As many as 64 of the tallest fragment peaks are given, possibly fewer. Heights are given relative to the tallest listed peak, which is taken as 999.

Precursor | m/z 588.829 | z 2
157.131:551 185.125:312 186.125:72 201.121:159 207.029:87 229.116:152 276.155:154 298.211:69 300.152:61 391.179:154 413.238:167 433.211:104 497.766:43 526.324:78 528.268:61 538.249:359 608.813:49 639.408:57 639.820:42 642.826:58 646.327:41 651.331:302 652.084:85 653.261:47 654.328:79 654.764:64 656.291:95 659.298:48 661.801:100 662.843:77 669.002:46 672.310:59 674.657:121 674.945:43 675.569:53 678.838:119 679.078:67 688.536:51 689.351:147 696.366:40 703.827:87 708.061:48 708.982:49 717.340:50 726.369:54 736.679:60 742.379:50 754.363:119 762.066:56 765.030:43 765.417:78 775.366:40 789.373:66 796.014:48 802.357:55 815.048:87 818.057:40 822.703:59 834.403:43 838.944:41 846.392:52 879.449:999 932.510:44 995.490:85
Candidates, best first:
1. AIIDLIFDEK, probability 0.99
PTMs: none
Elemental formula: C55H89N11O17
Calculated monoisotopic mass: 1175.6438 Da
Share of listed intensity explained: 51%
Cleavages seen: 7 of 9
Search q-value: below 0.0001
Source protein: Pepsin-like aspartate protease (CSP5_1221, A0A1N5V3W6)
Protein positions: 2-11
Taxon: Cuniculiplasma divulgatum
Neutral mass: 1175.643 Da
Order not shown by the fragments: A1-I2, E9-K10
Explained peaks:
y7	879.449
a2	157.131
y4	538.249
b2	185.125
y5	651.331
b4	413.238
int(ID-CO)	201.121
y2	276.155
y3	391.179
int(ID)	229.116
b5	526.324
b3	298.211
b6	639.408

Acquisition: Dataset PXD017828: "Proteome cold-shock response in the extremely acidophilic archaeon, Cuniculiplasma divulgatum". The sample derives from Cuniculiplasma divulgatum. Sample details: strain: S5 (JCM 30642T); material: cells; medium: modified DSMZ medium 88. The proteins had been digested by trypsin.